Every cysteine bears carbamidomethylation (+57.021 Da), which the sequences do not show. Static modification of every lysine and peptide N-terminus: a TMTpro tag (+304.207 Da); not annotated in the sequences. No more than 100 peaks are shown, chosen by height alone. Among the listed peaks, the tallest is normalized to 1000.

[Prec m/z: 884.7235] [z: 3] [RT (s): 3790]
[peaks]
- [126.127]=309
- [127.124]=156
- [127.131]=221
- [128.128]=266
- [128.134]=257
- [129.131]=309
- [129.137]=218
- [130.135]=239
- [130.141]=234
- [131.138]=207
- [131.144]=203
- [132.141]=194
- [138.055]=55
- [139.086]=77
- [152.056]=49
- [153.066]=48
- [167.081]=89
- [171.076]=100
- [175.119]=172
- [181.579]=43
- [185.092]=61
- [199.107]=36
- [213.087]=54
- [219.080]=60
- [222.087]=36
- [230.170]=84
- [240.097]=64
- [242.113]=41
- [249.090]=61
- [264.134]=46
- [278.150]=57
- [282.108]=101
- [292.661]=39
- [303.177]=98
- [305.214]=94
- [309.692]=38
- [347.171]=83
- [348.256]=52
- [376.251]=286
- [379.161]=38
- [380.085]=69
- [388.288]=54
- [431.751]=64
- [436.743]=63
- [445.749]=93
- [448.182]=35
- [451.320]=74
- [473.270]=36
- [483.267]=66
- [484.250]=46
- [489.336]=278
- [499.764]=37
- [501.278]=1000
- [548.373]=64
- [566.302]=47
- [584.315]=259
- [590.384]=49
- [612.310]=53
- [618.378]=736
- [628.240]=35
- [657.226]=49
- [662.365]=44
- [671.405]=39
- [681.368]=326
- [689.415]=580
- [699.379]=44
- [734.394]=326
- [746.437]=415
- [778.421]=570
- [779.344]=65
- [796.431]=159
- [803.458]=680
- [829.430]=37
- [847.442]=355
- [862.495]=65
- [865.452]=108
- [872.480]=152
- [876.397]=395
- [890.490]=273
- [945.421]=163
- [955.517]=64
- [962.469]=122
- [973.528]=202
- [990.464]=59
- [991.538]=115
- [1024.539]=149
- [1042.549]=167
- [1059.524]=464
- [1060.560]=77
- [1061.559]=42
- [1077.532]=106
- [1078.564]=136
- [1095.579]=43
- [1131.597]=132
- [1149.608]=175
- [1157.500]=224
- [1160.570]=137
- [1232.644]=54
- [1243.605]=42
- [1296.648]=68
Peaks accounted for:
- 175.119: y1 +R
- 303.177: y2 +Q
- 501.278: y4 +PT
- 779.344: y6 +PT(ph)
- 876.397: y7 +P
- 628.240: y10 2+ +PDS(ph)
- 376.251: b1 +A
- 489.336: b2 +L
- 618.378: b3 +E
- 689.415: b4 +A
- 746.437: b5 +G
- 803.458: b6 +G
- 890.490: b7 +S
- 991.538: b8 +T
- 1078.564: b9 +S
- 1149.608: b10 +A
- 1296.648: b11 +M(ox)
- 483.267: y4-H2O
- 484.250: y4-NH3
- 584.315: y5-H3PO4
- 292.661: y5-H3PO4 2+
- 681.368: y6-H3PO4
- 778.421: y7-H3PO4
- 945.421: y8-H3PO4
- 1157.500: y10-H3PO4
- 671.405: b4-H2O
- 872.480: b7-H2O
- 973.528: b8-H2O
- 1060.560: b9-H2O
- 1131.597: b10-H2O
- 1232.644: b11-CH4SO
- 348.256: a1
- 590.384: a3
- 862.495: a7
- 185.092: int(PD-CO)
- 199.107: int(TP)
- 213.087: int(PD)
- 219.080: int(AM(ox))
- 249.090: int(M(ox)T)
- 380.085: int(PDS(ph))
- 305.214: cleaved tag
- 126.127: reporter
- 127.124: reporter
- 127.131: reporter
- 128.128: reporter
- 128.134: reporter
- 129.131: reporter
- 129.137: reporter
- 130.135: reporter
- 130.141: reporter
- 131.138: reporter
- 131.144: reporter
- 132.141: reporter
- 1061.559: b9-H2O iso1
Top candidate: ALEAGGSTSAM(ox)TPDS(ph)PPT(ph)PTQR (likely); alternatively ALEAGGSTSAM(ox)T(ph)PDSPPT(ph)PTQR (long shot)
Same sequence; the site is what is uncertain.
Organism: Mus musculus; Measured neutral mass: 2651.149 Da

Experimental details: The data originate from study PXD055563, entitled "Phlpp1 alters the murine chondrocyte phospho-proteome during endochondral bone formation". Taxon: Mus musculus. Experimental condition: material: chondrocytes; extract: phosphopeptide enriched (Fe-NTA); fraction: 10. The peptides result from digestion with trypsin. The instrument was Orbitrap Fusion Lumos.